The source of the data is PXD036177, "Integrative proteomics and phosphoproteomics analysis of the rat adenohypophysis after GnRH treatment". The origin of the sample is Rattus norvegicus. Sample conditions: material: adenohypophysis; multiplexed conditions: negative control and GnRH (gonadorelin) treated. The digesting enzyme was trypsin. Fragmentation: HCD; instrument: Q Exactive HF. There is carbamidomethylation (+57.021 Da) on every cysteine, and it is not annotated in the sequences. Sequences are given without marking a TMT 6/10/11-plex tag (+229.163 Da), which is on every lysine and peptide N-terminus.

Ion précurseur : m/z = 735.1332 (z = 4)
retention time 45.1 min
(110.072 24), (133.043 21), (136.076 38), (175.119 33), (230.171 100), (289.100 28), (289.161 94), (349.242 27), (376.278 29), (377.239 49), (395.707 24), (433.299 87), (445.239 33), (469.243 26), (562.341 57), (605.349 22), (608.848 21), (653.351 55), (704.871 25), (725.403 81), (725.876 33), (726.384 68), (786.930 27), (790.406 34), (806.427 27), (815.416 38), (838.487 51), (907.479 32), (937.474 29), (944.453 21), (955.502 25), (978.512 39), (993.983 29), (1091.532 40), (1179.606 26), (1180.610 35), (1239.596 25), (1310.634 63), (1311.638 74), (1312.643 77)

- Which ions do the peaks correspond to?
  376.278 y1 +K; 433.299 y2 +G; 562.341 y3 +E; 725.403 y4 +Y; 838.487 y5 +L; 608.848 y8++ +HQI; 786.930 y11++ +CPV; 605.349 b3 +EVF; 806.427 b6 +GSG; 907.479 b7 +T; 978.512 b8 +A; 993.983 b16++; 110.072 imm H; 133.043 imm C(cam); 136.076 imm Y; 230.171 whole tag

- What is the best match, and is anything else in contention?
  {"EVFGSGTACQVCPVHQILYEGK": "firm"}